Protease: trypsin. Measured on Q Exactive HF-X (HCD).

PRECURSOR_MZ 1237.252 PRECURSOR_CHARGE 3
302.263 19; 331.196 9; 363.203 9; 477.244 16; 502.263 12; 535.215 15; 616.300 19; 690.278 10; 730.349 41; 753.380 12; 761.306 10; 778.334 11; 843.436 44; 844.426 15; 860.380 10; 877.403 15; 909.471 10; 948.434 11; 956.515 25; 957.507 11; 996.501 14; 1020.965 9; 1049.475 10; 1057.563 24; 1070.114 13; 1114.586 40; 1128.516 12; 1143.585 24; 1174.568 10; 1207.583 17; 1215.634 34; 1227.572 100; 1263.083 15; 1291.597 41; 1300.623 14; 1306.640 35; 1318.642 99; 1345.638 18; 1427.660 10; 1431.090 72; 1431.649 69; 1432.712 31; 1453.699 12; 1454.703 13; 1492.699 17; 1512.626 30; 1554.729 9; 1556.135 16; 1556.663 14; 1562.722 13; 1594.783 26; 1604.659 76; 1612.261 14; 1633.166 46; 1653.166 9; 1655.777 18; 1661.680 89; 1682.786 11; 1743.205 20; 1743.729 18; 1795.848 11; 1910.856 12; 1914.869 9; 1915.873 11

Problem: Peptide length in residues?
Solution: Length: 37 residues.

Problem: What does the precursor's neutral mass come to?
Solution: In daltons, 3708.734, from (m/z − 1.00728) × 3.

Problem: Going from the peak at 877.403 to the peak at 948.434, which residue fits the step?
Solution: The interval measures 71.031 and matches alanine (A), residue mass 71.037.

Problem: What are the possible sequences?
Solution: AYDNATAAVAKMVFTSSADGGSYICTGTLLNNGNSPK [high, 99%]

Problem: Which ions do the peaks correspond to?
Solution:
y13	1318.642
y8	843.436
y7	730.349
y11	1114.586
b13	1306.640
y12	1215.634
y15	1594.783
y9	956.515
y10	1057.563
y6	616.300
b12	1207.583
b5	535.215
b9	877.403
y13-H2O	1300.623
b14 iso1	1454.703
y19	1910.856
b14	1453.699
y5	502.263
b19 iso1	1915.873
b8	778.334
b10	948.434
y18	1795.848
b8-NH3	761.306
b22-H2O^2	1049.475
b7-NH3	690.278
b9-NH3	860.380
y3	331.196
b19	1914.869

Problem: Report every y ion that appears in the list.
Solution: y3, y5, y6, y7, y8, y9, y10, y11, y12, y13, y15, y18 and y19.

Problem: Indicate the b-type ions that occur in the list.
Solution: b5, b8, b9, b10, b12, b13, b14 and b19.

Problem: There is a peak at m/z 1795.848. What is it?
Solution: You are looking at y18 at m/z 1795.848, which corresponds to the last 18 residues (GGSYICTGTLLNNGNSPK), charge 1+.

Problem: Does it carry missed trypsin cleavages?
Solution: The sequence shows 1: after K11.